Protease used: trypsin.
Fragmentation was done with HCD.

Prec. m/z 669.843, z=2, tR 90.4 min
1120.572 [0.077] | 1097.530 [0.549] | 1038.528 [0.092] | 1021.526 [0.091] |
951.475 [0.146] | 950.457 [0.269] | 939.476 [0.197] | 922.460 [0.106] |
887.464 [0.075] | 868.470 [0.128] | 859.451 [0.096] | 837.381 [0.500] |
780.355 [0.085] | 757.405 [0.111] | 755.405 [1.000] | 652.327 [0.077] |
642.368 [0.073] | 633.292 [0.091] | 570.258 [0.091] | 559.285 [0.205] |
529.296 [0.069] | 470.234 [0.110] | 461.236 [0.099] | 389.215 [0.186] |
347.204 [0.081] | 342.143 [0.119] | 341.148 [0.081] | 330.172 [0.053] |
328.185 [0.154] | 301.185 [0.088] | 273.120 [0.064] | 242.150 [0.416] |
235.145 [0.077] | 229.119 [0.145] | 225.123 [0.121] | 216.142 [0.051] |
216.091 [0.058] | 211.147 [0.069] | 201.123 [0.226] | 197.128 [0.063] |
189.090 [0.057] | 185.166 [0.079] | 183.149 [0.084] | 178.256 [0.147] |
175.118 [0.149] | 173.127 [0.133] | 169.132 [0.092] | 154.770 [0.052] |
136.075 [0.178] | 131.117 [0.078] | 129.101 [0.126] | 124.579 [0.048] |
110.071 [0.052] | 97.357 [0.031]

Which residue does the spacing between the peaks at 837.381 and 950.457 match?
Observed 113.076, residue mass 113.084, matched to leucine or isoleucine (L/I).

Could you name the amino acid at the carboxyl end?
Arginine (R)

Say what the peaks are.
y1	175.12
y5	633.29
y6	780.36
y7	837.38
y8	950.46
y9	1097.53
b2	242.15
b3	389.22
y2-NH3	273.12
b2-NH3	225.12

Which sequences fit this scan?
LQFIGFTQNDR [0.99]

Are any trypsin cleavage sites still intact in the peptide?
No, none.

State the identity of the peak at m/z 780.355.
The ion y6 gives the peak at m/z 780.355; it corresponds to the last 6 residues (FTQNDR), charge 1+.

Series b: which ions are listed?
b2 and b3.